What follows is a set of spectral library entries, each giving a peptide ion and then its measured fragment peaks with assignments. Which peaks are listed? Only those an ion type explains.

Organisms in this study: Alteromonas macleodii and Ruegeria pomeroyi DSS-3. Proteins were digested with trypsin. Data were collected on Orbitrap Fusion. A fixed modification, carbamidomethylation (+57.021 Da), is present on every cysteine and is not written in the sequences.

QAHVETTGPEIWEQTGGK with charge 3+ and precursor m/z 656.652
mz 155.0811 abund 142 (int(GP))
mz 159.0913 abund 403 (immonium W)
mz 199.1071 abund 138 (int(PE-CO))
mz 204.1338 abund 99 (y2)
mz 227.1020 abund 441 (int(PE))
mz 237.1339 abund 76 (int(HV))
mz 256.1289 abund 46 (int(TGP))
mz 261.1551 abund 239 (y3)
mz 284.1233 abund 194 (int(GPE))
mz 300.1711 abund 55 (int(IW))
mz 316.1272 abund 68 (int(WE))
mz 319.1504 abund 86 (b3-H2O)
mz 320.1328 abund 109 (b3-NH3)
mz 337.1608 abund 210 (b3)
mz 340.1862 abund 74 (int(PEI))
mz 362.2023 abund 422 (y4)
mz 366.1760 abund 74 (int(HVE))
mz 394.6823 abund 164 (y7-NH3(2+))
mz 403.1942 abund 49 (y7(2+))
mz 403.6935 abund 77 (b8-H2O(2+))
mz 418.2198 abund 53 (b4-H2O)
mz 419.2027 abund 105 (b4-NH3)
mz 436.2294 abund 136 (b4)
mz 444.1853 abund 54 (int(WEQ))
mz 472.2512 abund 107 (y5-H2O)
mz 473.2360 abund 222 (y5-NH3)
mz 490.2608 abund 268 (y5)
mz 516.7401 abund 49 (b10-H2O(2+))
mz 525.7453 abund 59 (b10(2+))
mz 547.2614 abund 56 (b5-H2O)
mz 548.2462 abund 121 (b5-NH3)
mz 563.7775 abund 46 (y10-H2O(2+))
mz 564.2789 abund 50 (y10-H2O(2+) iso1)
mz 565.2720 abund 146 (b5)
mz 572.7845 abund 93 (y10(2+))
mz 601.2929 abund 176 (y11(2+))
mz 619.3026 abund 565 (y6)
mz 648.3077 abund 70 (b6-H2O)
mz 649.2978 abund 64 (b6-NH3)
mz 666.3188 abund 100 (b6)
mz 749.3549 abund 112 (b7-H2O)
mz 767.3665 abund 95 (b7)
mz 787.3685 abund 49 (y7-H2O)
mz 788.3630 abund 123 (y7-NH3)
mz 805.3816 abund 1000 (y7)
mz 824.3875 abund 373 (b8)
mz 918.4656 abund 308 (y8)
mz 1029.5001 abund 80 (y9-H2O)
mz 1032.4734 abund 80 (b10-H2O)
mz 1033.4622 abund 139 (b10-NH3)
mz 1047.5100 abund 97 (y9)
mz 1050.4824 abund 330 (b10)
mz 1144.5635 abund 43 (y10)
mz 1145.5629 abund 51 (b11-H2O)
mz 1146.5502 abund 43 (b11-NH3)
mz 1163.5645 abund 95 (b11)
Estimated probability: 99%

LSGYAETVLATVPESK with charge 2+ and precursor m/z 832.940
mz 173.1282 abund 55 (a2)
mz 183.1125 abund 35 (b2-H2O)
mz 193.0968 abund 75 (int(GY-CO))
mz 199.1072 abund 31 (int(PE-CO))
mz 201.0866 abund 37 (int(AE))
mz 201.1228 abund 97 (b2)
mz 216.1341 abund 40 (y2-H2O)
mz 221.0914 abund 43 (int(GY))
mz 227.1019 abund 58 (int(PE))
mz 234.1443 abund 247 (y2)
mz 240.1338 abund 134 (b3-H2O)
mz 258.1444 abund 69 (b3)
mz 292.1286 abund 39 (int(GYA))
mz 308.1234 abund 126 (int(SGY))
mz 314.1338 abund 61 (int(PES))
mz 345.1763 abund 38 (y3-H2O)
mz 379.1606 abund 96 (int(SGYA))
mz 385.2448 abund 28 (int(TVLA))
mz 442.2283 abund 65 (y4-H2O)
mz 460.2395 abund 1000 (y4)
mz 464.2490 abund 28 (a5)
mz 492.2436 abund 31 (b5)
mz 559.3091 abund 105 (y5)
mz 603.2758 abund 31 (b6-H2O)
mz 621.2853 abund 30 (b6)
mz 660.3554 abund 108 (y6)
mz 704.3226 abund 28 (b7-H2O)
mz 731.3912 abund 185 (y7)
mz 803.3896 abund 51 (b8-H2O)
mz 821.3999 abund 34 (b8)
mz 844.4761 abund 225 (y8)
mz 943.5438 abund 78 (y9)
mz 1044.5927 abund 120 (y10)
mz 1173.6339 abund 112 (y11)
mz 1244.6718 abund 102 (y12)
Estimated probability: 99%

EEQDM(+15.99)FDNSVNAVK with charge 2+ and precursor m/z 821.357
mz 186.0875 abund 104 (int(NA))
mz 231.0975 abund 407 (a2)
mz 240.0968 abund 119 (int(EQ-H2O))
mz 241.0811 abund 650 (b2-H2O)
mz 244.0935 abund 376 (int(QD))
mz 246.1805 abund 600 (y2)
mz 258.1079 abund 142 (int(EQ))
mz 259.0928 abund 175 (b2)
mz 263.0698 abund 392 (int(DM(+15.99)))
mz 285.1554 abund 174 (int(VNA))
mz 317.2171 abund 612 (y3)
mz 369.1411 abund 524 (b3-H2O)
mz 391.1268 abund 146 (int(QDM(+15.99)))
mz 414.2343 abund 122 (y4-NH3)
mz 431.2601 abund 1000 (y4)
mz 484.1645 abund 829 (b4-H2O)
mz 530.3330 abund 351 (y5)
mz 617.3627 abund 486 (y6)
mz 631.1989 abund 211 (b5-H2O)
mz 683.3078 abund 162 (y12-H2O(2+))
mz 731.4052 abund 692 (y7)
mz 846.4268 abund 897 (y8)
mz 993.4966 abund 817 (y9)
mz 1255.5721 abund 373 (y11)
mz 1256.5806 abund 435 (y11 iso1)
Estimated probability: 99%

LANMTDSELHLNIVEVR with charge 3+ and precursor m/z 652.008
mz 157.1332 abund 967 (a2)
mz 175.1186 abund 1000 (y1)
mz 185.1282 abund 787 (b2)
mz 186.0871 abund 343 (int(AN))
mz 200.1388 abund 999 (int(LN-CO))
mz 201.1229 abund 324 (int(VE-CO))
mz 215.1385 abund 444 (int(EL-CO))
mz 217.0806 abund 248 (int(TD))
mz 228.1336 abund 734 (int(LN))
mz 229.1171 abund 237 (int(VE))
mz 243.1337 abund 246 (int(EL))
mz 251.1489 abund 286 (int(LH))
mz 274.1871 abund 698 (y2)
mz 299.1708 abund 788 (b3)
mz 403.2299 abund 129 (y3)
mz 490.2853 abund 122 (y8(2+))
mz 502.2970 abund 261 (y4)
mz 615.3800 abund 310 (y5)
mz 654.8619 abund 248 (y11(2+))
mz 712.3753 abund 332 (y12(2+))
mz 729.4232 abund 738 (y6)
mz 762.9009 abund 407 (y13(2+))
mz 842.5121 abund 641 (y7)
mz 912.4438 abund 130 (y16-NH3(2+))
mz 979.5659 abund 791 (y8)
mz 1092.6470 abund 259 (y9)
mz 1093.6564 abund 266 (y9 iso1)
Estimated probability: 99%